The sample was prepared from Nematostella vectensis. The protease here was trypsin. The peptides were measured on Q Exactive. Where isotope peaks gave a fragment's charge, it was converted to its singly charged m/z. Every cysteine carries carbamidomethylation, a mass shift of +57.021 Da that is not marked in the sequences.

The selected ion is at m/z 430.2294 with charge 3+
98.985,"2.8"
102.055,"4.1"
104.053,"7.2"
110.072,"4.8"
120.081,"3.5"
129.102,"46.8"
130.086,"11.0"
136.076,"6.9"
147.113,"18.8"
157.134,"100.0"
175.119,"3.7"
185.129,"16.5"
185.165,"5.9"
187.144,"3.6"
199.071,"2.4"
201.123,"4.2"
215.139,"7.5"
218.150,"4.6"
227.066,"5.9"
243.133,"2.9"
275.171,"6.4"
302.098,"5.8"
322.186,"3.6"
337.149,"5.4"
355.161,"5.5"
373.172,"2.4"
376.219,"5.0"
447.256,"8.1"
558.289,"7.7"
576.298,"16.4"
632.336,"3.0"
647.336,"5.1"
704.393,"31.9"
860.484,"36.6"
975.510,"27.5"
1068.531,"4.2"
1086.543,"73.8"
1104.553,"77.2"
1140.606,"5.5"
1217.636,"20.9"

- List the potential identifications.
    AIEDGVKEATGAK - almost certain, 99%

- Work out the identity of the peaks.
  157.13 (a2) | 1104.55 (y11) | 1086.54 (y11-H2O) | 129.10 (y1-H2O) | 860.48 (y9) | 704.39 (y7) | 975.51 (y10) | 1217.64 (y12) | 147.11 (y1) | 185.13 (b2) | 576.30 (y6) | 130.09 (y1-NH3) | 447.26 (y5) | 558.29 (y6-H2O) | 215.14 (internal IE-CO) | 275.17 (y3) | 302.10 (internal EDG) | 376.22 (y4) | 218.15 (y2) | 201.12 (y2-NH3) | 102.06 (Imm-E) | 243.13 (internal IE)

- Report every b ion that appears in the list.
  b2.

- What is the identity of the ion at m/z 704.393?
  Identity of m/z 704.393: y7 - the last 7 residues (KEATGAK), charge 1+.

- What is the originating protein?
  Arginine kinase 1 (NEMVEDRAFT_v1g79604, A7RER2), residues 276 to 288.